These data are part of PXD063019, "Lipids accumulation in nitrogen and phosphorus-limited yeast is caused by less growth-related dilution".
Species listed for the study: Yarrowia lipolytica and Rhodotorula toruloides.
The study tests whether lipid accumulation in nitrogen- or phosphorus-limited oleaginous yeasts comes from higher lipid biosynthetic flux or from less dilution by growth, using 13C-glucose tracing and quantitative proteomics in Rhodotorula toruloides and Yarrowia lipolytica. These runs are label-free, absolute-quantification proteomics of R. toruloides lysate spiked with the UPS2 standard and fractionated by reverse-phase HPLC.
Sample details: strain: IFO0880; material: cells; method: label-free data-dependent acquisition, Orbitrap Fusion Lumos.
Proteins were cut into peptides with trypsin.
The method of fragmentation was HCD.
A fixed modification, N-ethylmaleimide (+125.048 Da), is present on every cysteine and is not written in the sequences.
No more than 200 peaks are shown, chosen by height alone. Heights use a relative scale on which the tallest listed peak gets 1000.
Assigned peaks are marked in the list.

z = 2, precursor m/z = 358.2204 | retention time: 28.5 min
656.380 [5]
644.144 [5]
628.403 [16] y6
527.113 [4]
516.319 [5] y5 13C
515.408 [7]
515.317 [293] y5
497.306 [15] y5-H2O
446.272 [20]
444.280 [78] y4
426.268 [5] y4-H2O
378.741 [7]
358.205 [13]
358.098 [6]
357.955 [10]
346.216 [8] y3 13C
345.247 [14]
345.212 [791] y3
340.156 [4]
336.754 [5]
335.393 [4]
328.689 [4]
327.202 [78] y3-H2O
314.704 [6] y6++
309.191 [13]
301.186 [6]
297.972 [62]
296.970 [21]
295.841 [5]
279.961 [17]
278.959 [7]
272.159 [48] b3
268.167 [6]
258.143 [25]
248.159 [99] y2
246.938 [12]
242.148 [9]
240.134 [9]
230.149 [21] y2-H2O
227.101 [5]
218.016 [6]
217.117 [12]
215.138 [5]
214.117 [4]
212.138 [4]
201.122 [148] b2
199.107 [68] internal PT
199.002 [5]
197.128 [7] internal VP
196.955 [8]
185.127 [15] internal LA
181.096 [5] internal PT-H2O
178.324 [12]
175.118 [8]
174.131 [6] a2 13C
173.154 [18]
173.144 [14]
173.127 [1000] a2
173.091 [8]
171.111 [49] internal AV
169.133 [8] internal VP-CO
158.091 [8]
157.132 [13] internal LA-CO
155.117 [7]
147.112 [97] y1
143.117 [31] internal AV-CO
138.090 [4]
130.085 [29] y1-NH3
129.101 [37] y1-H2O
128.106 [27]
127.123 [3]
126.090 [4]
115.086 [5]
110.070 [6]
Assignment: SLAVPTK
Certainty: 0.99
Modifications: none
Precursor error: -1.9 ppm
Explained intensity: 86%
Backbone bonds with an ion: 6 of 6
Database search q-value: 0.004
Cleavage: one end was not made by the enzyme
Order taken from the database: none